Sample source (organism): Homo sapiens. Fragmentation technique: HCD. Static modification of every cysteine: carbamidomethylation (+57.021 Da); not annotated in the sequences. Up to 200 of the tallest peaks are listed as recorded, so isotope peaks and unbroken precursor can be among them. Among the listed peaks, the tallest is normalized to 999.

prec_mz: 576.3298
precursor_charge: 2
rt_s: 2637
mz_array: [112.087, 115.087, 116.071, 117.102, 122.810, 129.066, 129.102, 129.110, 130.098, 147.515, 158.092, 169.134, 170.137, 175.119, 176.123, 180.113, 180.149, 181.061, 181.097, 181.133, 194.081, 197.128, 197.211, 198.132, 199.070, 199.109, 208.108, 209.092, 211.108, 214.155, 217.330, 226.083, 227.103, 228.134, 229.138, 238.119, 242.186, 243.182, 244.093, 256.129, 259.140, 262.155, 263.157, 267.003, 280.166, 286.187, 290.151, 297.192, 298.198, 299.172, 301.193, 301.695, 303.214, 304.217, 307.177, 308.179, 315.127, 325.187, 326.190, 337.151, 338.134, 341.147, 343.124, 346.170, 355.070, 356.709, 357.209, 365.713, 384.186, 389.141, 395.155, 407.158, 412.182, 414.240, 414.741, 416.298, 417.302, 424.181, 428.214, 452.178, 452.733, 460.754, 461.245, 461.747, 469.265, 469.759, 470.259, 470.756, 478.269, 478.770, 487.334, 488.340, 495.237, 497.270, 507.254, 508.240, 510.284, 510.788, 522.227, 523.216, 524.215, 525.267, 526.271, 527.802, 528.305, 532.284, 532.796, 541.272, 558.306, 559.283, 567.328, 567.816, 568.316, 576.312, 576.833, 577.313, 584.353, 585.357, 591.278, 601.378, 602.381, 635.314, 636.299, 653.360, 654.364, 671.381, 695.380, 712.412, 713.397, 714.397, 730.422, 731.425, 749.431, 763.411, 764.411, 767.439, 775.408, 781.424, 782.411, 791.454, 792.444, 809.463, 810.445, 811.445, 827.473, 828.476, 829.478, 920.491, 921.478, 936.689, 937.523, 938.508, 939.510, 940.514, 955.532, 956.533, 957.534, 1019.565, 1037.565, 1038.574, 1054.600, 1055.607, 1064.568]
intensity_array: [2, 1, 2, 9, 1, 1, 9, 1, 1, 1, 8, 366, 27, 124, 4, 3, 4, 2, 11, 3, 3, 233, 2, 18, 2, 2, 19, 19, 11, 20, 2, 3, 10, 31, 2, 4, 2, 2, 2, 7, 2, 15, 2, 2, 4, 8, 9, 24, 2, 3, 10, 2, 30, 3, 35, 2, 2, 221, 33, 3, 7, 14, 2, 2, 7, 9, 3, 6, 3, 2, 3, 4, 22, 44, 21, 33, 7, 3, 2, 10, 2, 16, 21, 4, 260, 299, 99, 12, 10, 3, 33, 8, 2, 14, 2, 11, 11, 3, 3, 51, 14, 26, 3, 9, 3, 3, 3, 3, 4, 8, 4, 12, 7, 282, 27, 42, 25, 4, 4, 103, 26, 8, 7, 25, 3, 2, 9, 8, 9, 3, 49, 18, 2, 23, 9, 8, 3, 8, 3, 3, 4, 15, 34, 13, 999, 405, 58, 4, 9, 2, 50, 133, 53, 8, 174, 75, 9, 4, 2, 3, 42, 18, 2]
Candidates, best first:
1. PVQPENALKR (99%)
Modified residues: none; Matched intensity: 84%; Protein match: Torsin-1A-interacting protein 1 (TOR1AIP1, Q5JTV8); Species: Homo sapiens; Precursor neutral mass: 1150.645 Da
Matched peaks:
112.087,imm R-NH3
158.092,y(1)-NH3
169.134,a(2)
170.137,a(2) isotope
175.119,y(1)
176.123,y(1) isotope
197.128,b(2)
198.132,b(2) isotope
199.109,internal PE-CO
209.092,internal PE-H2O
226.083,internal EN-H2O
227.103,internal PE
228.134,internal VQ
229.138,internal VQ isotope
242.186,internal LK
244.093,internal EN
286.187,y(2)-NH3
297.192,a(3)
298.198,a(3) isotope
299.172,internal NAL
301.193,y(5)++
301.695,y(5)++ isotope
303.214,y(2)
304.217,y(2) isotope
307.177,b(3)-H2O
308.179,b(3)-H2O isotope
315.127,internal ENA
325.187,b(3)
326.190,b(3) isotope
341.147,internal PEN
356.709,y(6)-H2O++
357.209,y(6)-H2O++ isotope
365.713,y(6)++
412.182,internal PENA
414.240,y(7)++
414.741,y(7)++ isotope
416.298,y(3)
417.302,y(3) isotope
428.214,internal ENAL
469.265,y(8)-H2O++
469.759,y(8)-NH3++
470.259,y(8)-NH3++ isotope
470.756,y(8)-NH3++ 2nd isotope
478.269,y(8)++
478.770,y(8)++ isotope
487.334,y(4)
488.340,y(4) isotope
525.267,internal PENAL
526.271,internal PENAL isotope
527.802,y(9)++
528.305,y(9)++ isotope
567.328,precursor-H2O++
567.816,precursor-NH3++
568.316,precursor-NH3++ isotope
584.353,y(5)-NH3
585.357,y(5)-NH3 isotope
601.378,y(5)
602.381,y(5) isotope
653.360,internal PENALK
654.364,internal PENALK isotope
712.412,y(6)-H2O
713.397,y(6)-NH3
714.397,y(6)-NH3 isotope
730.422,y(6)
731.425,y(6) isotope
809.463,y(7)-H2O
810.445,y(7)-NH3
811.445,y(7)-NH3 isotope
827.473,y(7)
828.476,y(7) isotope
829.478,y(7) 2nd isotope
937.523,y(8)-H2O
938.508,y(8)-NH3
939.510,y(8)-NH3 isotope
940.514,y(8)-NH3 2nd isotope
955.532,y(8)
956.533,y(8) isotope
957.534,y(8) 2nd isotope
1037.565,y(9)-NH3
1054.600,y(9)
1055.607,y(9) isotope